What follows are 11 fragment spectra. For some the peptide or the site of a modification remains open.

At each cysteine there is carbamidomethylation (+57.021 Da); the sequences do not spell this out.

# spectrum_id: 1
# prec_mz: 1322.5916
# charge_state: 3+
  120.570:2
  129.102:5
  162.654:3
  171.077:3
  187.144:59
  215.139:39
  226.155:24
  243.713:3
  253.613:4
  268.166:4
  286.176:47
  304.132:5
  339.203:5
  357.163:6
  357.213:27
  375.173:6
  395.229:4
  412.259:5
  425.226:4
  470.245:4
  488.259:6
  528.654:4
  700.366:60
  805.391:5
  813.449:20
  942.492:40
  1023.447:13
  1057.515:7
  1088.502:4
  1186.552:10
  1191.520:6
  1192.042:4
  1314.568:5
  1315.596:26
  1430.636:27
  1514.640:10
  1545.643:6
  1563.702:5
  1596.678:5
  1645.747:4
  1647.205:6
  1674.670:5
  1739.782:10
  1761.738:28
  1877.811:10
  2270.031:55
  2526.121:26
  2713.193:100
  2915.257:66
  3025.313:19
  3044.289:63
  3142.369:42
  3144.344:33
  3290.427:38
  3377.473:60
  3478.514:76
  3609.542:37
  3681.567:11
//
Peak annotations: a2 = 187.144; b2 = 215.139; int(PK) = 226.155; b3-H2O = 268.166; b3 = 286.176; int(AMT) = 304.132; b4-H2O = 339.203; b4 = 357.213; int(AAMT) = 375.173; int(KPSV) = 412.259; b5-H2O = 470.245; b5 = 488.259; y6 = 700.366; b8-H2O = 805.391; y7 = 813.449; y8 = 942.492; y9 = 1057.515; y10 = 1186.552; y21-NH3²⁺ = 1191.520; y11 = 1315.596; y12 = 1430.636; y13 = 1545.643; y29-NH3²⁺ = 1563.702; y30²⁺ = 1645.747; y14 = 1674.670; y32²⁺ = 1739.782; y15 = 1761.738; y20 = 2270.031; y25 = 2713.193; y27 = 2915.257; y28 = 3044.289; y30 = 3290.427; y31 = 3377.473; y32 = 3478.514; y33 = 3609.542
Suggested sequence: TLAAMTSFVESDGEGAEPKPSVSEDDEEDELPARDEL
Estimated confidence: 99%
Other contenders: none close

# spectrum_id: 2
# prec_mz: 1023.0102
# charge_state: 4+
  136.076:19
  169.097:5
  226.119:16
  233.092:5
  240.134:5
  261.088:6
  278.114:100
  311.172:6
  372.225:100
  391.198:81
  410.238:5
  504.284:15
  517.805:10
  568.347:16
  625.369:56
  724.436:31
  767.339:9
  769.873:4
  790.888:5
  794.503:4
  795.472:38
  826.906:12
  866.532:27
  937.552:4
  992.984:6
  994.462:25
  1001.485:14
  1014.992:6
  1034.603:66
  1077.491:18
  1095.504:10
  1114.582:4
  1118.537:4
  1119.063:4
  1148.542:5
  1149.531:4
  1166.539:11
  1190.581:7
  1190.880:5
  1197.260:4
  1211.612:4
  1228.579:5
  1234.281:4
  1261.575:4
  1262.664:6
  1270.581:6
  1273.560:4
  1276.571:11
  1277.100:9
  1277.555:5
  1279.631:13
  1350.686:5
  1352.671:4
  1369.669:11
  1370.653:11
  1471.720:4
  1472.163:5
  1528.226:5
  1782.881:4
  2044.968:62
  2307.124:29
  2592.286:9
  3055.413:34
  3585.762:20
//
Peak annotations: imm. Y = 136.076; int(PA) = 169.097; int(PQ) = 226.119; int(PAA) = 240.134; b2-NH3 = 261.088; b2 = 278.114; int(PAAA) = 311.172; y3 = 372.225; b3 = 391.198; int(PAAAV) = 410.238; b4 = 504.284; y11²⁺ = 517.805; y5 = 568.347; y6 = 625.369; y7 = 724.436; b14-H2O²⁺ = 790.888; y8 = 795.472; b15-NH3²⁺ = 826.906; y10 = 937.552; y11 = 1034.603; y21²⁺ = 1118.537; y13 = 1262.664; b12-NH3 = 1352.671; b12 = 1369.669; b27²⁺ = 1528.226; b16 = 1782.881; y22 = 2307.124; y25 = 2592.286; b27 = 3055.413; y34 = 3585.762
Suggested sequence: YNIIPNTHTTDVQTAIAEENTQKDENNPAAAVGPVPQK
Estimated confidence: 90%
Other contenders: none close

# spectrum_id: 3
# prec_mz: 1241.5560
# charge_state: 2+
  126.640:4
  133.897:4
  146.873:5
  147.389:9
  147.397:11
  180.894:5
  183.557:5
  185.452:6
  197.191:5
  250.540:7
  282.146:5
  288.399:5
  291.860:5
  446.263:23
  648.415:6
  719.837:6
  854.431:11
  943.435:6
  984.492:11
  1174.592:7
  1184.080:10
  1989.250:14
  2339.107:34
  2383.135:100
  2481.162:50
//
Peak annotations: nothing assigned
Suggested sequence: unknown

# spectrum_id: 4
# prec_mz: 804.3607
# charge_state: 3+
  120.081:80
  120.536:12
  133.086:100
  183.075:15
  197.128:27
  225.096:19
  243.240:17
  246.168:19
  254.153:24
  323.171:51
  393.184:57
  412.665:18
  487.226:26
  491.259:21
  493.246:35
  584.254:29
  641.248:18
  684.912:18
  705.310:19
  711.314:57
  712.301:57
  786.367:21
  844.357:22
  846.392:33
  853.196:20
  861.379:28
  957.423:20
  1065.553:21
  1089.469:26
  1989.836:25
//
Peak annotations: nothing assigned
Suggested sequence: unidentified

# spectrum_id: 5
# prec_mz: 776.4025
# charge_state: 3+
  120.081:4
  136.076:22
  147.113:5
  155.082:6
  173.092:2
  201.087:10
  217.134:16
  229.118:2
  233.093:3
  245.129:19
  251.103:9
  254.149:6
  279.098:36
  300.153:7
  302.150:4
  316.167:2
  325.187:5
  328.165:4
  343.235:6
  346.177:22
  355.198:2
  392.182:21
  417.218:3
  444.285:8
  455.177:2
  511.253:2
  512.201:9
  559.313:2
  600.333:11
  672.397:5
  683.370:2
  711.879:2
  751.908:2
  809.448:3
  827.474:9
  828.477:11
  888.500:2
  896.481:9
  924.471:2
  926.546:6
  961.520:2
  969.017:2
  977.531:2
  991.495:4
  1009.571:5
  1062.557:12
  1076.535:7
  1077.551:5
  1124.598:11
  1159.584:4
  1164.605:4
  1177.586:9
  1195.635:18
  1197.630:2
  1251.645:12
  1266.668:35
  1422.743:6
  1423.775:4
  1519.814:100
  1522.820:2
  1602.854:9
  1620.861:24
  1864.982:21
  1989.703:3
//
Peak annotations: nothing assigned
Suggested sequence: no confident match

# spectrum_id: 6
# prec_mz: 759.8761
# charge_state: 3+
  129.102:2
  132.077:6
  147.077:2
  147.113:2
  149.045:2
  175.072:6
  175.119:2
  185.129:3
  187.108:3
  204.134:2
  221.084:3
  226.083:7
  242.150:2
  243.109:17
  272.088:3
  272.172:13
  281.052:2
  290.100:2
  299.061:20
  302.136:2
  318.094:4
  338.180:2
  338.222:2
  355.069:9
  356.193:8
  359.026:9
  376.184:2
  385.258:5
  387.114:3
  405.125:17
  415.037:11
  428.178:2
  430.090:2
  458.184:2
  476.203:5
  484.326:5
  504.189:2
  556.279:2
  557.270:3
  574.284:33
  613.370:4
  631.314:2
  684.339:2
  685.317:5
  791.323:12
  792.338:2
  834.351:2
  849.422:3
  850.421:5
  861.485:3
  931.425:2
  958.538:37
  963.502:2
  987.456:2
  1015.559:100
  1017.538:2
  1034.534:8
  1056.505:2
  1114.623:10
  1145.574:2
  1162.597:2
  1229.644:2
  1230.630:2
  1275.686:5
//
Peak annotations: nothing assigned
Suggested sequence: unidentified

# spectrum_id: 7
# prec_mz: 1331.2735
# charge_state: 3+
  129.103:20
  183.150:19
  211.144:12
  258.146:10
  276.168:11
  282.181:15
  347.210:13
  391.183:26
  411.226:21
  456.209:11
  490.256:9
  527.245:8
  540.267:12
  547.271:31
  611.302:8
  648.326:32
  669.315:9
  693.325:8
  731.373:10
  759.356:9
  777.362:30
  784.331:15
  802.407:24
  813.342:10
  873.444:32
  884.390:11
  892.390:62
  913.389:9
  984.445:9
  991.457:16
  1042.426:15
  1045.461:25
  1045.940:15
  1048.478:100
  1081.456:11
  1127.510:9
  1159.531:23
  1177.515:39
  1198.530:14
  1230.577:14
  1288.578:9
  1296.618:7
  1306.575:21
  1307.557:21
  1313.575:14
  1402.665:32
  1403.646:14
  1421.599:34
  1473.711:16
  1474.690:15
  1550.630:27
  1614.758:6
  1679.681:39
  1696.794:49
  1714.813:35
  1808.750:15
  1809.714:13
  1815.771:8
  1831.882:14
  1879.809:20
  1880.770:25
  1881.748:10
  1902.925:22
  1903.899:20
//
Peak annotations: y1-H2O = 129.103; int(PI-CO) = 183.150; int(PI) = 211.144; y2-H2O = 258.146; b2 = 276.168; int(API) = 282.181; b3 = 347.210; y3 = 391.183; int(PIAE) = 411.226; int(PESAA) = 456.209; y4 = 490.256; int(PESAAA) = 527.245; int(PIAEE) = 540.267; y5 = 547.271; y6 = 648.326; int(PIAEEE) = 669.315; b15-NH3²⁺ = 693.325; b7 = 731.373; y7-H2O = 759.356; y7 = 777.362; b8 = 802.407; b9 = 873.444; y8 = 892.390; y9 = 991.457; y19²⁺ = 1045.461; y10 = 1048.478; b12 = 1159.531; y11 = 1177.515; b13 = 1230.577; y12-H2O = 1288.578; y12 = 1306.575; b15 = 1402.665; y13 = 1421.599; b16 = 1473.711; y14 = 1550.630; b18-NH3 = 1614.758; y15 = 1679.681; b19-H2O = 1714.813; y16 = 1808.750; b20 = 1831.882; b21 = 1902.925
Suggested sequence: FKAPESAAAGNDATAAGTTVAPIAEEEDEEGVDETGVDEK
Estimated confidence: 98%
Other contenders: none close

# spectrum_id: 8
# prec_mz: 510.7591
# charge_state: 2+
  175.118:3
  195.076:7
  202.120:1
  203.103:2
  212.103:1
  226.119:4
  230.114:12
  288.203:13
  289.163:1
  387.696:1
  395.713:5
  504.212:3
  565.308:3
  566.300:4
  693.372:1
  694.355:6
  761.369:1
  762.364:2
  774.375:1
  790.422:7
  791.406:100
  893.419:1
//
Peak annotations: nothing assigned
Suggested sequence: unassigned

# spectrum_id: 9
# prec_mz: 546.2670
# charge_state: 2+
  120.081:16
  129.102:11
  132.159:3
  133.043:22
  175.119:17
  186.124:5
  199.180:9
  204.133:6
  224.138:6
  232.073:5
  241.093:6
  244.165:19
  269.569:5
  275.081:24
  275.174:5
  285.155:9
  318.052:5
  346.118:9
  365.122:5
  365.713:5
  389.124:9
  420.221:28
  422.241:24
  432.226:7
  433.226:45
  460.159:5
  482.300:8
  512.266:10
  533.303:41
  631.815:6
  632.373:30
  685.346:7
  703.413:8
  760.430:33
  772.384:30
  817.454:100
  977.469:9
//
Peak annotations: nothing assigned
Suggested sequence: no confident match

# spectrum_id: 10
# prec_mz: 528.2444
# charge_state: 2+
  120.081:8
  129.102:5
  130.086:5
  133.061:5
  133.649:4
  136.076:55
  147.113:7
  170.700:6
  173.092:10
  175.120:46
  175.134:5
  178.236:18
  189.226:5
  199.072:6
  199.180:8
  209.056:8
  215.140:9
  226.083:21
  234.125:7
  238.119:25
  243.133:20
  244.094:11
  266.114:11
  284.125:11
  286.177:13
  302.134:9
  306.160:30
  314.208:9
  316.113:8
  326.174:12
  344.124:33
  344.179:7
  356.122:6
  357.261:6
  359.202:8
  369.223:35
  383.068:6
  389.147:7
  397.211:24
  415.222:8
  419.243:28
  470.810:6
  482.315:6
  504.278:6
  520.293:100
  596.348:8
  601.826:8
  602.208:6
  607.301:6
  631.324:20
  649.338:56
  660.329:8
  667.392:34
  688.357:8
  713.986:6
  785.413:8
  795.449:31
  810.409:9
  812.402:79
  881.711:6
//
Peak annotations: imm. Y = 136.076; y1 = 175.120; int(TI) = 215.140; b2-H2O = 226.083; b2 = 244.094; y2 = 306.160; b3-H2O = 389.147; y3 = 419.243; y4 = 520.293; y5-H2O = 631.324; y5 = 649.338; y6 = 812.402
Suggested sequence: ENYETIMR
Estimated confidence: 98%
Other contenders: none close

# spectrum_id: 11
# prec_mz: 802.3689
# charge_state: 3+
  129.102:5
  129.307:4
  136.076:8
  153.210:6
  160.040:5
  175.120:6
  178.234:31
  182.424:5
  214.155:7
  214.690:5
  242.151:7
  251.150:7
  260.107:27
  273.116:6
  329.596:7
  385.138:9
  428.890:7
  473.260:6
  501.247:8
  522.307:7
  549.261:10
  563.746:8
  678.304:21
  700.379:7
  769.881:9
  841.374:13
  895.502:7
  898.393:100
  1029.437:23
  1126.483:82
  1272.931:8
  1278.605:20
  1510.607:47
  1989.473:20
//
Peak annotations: nothing assigned
Suggested sequence: not identified

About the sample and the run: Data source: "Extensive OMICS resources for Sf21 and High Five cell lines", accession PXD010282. Species in the dataset: Spodoptera frugiperda and Trichoplusia ni. Digestion: trypsin. The peak lists were processed by MaxQuant, which moves fragments of known charge to their 1+ m/z.